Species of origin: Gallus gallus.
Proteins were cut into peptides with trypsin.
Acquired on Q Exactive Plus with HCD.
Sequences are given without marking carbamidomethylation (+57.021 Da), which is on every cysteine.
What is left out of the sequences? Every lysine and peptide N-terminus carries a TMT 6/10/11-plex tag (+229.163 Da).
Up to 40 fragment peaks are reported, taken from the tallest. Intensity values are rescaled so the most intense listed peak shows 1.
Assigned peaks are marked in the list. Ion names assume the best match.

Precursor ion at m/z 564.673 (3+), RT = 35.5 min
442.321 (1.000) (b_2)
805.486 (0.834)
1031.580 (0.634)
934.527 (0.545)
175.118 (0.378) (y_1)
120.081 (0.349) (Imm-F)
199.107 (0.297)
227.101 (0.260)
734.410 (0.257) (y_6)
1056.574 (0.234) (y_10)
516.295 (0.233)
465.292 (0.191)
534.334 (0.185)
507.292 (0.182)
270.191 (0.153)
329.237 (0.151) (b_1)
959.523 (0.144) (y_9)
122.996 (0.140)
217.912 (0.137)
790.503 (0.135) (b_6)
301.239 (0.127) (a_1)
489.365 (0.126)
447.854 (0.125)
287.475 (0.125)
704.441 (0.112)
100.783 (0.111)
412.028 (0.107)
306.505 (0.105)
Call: VLPPPGPALLDAFR, 0.99
Calculated monoisotopic mass: 1690.9973 Da | Backbone bonds with an ion: 7 of 13 | Protein match: Phosphopantothenate--cysteine ligase (PPCS, A0A3Q2UEL1) | Measured neutral mass: 1690.997 Da